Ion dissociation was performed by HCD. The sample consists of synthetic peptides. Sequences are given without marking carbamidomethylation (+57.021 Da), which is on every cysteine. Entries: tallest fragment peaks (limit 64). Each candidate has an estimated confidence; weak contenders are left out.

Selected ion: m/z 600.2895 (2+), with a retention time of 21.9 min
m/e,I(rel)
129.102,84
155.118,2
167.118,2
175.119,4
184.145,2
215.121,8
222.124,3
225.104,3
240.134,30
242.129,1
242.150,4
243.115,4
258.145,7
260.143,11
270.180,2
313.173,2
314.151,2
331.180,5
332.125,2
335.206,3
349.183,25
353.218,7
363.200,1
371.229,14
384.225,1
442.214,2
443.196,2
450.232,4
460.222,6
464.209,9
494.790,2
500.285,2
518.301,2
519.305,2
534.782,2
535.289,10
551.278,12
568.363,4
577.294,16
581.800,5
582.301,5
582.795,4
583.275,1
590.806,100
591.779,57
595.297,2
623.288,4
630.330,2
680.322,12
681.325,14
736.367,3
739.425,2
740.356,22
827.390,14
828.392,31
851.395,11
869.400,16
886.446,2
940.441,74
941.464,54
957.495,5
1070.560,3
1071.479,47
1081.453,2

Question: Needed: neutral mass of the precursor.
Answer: 1198.564 Da, where the mass equals 2 times (m/z − 1.00728).

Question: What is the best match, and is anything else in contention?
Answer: KMAEYLDSSR [almost certain]

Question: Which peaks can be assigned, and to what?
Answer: [(175.12, "y1"), (349.18, "y3"), (464.21, "y4"), (577.29, "y5"), (740.36, "y6"), (869.40, "y7"), (940.44, "y8"), (1071.48, "y9"), (260.14, "b2"), (331.18, "b3"), (460.22, "b4"), (623.29, "b5"), (736.37, "b6"), (851.40, "b7"), (242.13, "b2-H2O"), (243.12, "b2-NH3"), (313.17, "b3-H2O"), (314.15, "b3-NH3"), (442.21, "b4-H2O"), (443.20, "b4-NH3"), (591.78, "precursor-NH3++"), (332.13, "internal MAE")]
Further peaks fit a co-eluting peptide: EKLFETSSTR, charge 2, m/z 599.31; its peaks: b2 258.15, y3 363.20, b3 371.23, y4 450.23, b4 518.30, y5 551.28, y6 680.32, y7 827.39